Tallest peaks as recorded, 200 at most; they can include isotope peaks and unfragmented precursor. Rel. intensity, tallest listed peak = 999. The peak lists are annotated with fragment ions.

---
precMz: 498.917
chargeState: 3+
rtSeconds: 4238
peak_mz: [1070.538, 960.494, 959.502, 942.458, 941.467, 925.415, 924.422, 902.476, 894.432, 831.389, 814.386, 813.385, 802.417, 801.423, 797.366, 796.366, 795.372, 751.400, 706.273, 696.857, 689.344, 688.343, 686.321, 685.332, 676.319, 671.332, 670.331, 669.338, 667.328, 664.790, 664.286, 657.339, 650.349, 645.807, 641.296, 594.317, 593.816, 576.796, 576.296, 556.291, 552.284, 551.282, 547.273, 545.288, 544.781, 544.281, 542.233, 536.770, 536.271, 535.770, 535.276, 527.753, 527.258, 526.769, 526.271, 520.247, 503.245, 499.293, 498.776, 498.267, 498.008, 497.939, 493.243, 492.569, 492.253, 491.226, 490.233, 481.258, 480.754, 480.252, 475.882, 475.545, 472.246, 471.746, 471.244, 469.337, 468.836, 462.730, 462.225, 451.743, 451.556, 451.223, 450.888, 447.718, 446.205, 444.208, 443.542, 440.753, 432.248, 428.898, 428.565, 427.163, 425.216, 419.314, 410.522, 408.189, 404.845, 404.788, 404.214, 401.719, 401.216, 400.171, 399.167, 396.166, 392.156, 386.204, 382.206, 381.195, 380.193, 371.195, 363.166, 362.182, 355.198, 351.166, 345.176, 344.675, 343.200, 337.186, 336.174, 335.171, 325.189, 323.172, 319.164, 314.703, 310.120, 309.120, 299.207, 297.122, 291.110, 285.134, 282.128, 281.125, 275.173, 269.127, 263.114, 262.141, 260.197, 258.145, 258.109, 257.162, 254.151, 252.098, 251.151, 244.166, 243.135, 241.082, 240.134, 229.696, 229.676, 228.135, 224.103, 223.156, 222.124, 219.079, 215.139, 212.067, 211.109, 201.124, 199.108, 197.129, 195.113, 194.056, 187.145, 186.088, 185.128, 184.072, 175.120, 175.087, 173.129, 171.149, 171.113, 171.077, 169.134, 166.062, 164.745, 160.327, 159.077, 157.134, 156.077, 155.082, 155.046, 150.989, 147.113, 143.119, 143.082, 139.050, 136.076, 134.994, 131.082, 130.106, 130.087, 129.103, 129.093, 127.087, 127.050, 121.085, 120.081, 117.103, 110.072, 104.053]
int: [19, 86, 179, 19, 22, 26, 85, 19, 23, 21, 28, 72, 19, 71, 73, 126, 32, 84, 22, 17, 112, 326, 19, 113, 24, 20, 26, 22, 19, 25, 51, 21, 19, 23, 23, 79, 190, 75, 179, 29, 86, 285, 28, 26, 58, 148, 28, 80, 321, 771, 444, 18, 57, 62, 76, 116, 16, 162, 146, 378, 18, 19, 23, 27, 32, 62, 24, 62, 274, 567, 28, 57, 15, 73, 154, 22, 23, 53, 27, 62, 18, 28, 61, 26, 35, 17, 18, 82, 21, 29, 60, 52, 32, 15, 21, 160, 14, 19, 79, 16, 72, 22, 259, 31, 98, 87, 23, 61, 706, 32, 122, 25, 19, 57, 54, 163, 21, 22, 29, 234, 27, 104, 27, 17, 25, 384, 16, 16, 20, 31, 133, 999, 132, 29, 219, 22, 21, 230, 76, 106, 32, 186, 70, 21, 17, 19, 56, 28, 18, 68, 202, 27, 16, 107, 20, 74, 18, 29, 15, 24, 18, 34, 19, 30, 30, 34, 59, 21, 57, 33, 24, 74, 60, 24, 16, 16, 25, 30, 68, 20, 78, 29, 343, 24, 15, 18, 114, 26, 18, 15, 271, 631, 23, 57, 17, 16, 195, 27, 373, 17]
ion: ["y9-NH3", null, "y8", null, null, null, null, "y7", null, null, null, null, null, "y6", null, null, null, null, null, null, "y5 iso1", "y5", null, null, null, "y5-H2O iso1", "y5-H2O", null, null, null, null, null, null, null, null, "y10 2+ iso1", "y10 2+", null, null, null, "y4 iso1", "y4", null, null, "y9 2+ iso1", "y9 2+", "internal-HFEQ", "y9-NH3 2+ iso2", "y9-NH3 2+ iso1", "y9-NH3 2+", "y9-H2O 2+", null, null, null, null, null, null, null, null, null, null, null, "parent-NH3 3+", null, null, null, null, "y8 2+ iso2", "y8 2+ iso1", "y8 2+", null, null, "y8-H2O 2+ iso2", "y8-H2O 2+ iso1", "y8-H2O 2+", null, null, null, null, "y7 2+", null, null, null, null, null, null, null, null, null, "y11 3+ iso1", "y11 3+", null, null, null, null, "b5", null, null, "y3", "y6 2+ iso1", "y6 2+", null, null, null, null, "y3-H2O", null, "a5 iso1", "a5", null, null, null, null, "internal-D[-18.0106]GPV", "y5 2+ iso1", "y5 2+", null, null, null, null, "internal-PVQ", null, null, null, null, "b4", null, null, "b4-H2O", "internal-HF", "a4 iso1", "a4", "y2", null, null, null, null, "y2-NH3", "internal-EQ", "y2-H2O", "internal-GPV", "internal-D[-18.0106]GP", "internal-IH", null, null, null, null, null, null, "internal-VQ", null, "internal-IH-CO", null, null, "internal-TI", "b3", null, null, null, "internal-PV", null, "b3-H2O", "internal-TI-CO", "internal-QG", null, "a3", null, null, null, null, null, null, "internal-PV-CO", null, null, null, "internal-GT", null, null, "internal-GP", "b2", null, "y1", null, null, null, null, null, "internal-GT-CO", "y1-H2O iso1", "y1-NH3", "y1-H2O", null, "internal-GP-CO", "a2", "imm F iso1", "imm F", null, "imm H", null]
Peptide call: GD[-18.0106]GPVQGTIHFEQK
Conf.: high
Alternative assignments: none in contention
Mods: dehydration on D2
Elemental formula: C66H99N19O21
Theoretical neutral mass: 1493.7263 Da
Intensity explained: 64%
Source protein: Superoxide dismutase [Cu-Zn] (Sod1, P08228)
Protein positions: 11-24
Protein's organism: Mus musculus
Residues the ladder does not order: G1-D2

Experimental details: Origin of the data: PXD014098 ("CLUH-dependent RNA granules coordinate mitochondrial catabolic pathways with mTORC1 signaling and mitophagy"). Organism of origin: Mus musculus. The study asks how the mRNA-binding protein CLUH organises mitochondrial metabolism in liver cells in response to nutrients. Label-free proteomics compared primary hepatocytes from liver-specific Cluh knockout mice and wild-type littermates, under basal glucose-rich medium and after 2 h of HBSS starvation. Experimental condition: material: primary hepatocytes; genotype: liver-specific Cluh knockout. Protease used: trypsin. The instrument in this experiment was Q Exactive; ions were fragmented by HCD.